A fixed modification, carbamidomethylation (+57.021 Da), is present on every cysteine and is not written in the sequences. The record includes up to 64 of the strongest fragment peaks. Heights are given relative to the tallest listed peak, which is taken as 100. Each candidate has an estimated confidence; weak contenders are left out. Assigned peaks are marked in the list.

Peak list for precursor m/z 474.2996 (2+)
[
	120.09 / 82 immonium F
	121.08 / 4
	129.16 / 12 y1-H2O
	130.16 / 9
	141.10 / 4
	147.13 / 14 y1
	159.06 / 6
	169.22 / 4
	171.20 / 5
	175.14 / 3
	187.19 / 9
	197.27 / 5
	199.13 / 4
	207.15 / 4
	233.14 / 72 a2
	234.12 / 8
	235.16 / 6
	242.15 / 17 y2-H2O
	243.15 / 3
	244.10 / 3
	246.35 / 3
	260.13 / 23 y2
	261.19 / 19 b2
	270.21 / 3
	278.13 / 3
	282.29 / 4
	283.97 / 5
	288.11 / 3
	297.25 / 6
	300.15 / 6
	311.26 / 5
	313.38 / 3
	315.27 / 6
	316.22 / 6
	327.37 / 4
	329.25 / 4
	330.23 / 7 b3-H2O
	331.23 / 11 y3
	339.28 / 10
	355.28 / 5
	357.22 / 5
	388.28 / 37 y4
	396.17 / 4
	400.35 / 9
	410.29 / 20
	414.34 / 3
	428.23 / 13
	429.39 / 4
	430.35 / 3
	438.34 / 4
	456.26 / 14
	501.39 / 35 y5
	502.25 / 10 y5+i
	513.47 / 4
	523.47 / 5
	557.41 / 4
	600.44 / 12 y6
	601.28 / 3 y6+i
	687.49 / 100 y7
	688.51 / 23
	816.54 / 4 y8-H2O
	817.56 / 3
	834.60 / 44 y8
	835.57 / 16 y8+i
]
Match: IFSVLGALK
ID confidence: 0.99
Modified residues: none
Molecular formula: C46H78N10O11
From protein: Bifunctional aspartokinase/homoserine dehydrogenase (thrA, P57290)
Neutral mass: 946.585 Da
Order taken from the database: none

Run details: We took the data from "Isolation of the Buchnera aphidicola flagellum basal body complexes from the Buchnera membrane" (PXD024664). Sampled organism(s): Buchnera aphidicola str. APS (Acyrthosiphon pisum). The sample: strain: APS (symbiont of Acyrthosiphon pisum); material: Buchnera cells isolated from pea aphids; host: Acyrthosiphon pisum line LSR1, 4th instar. Digestion was done with trypsin. Spectra from Orbitrap Fusion. The fragment scans are low resolution (about ±0.5 m/z).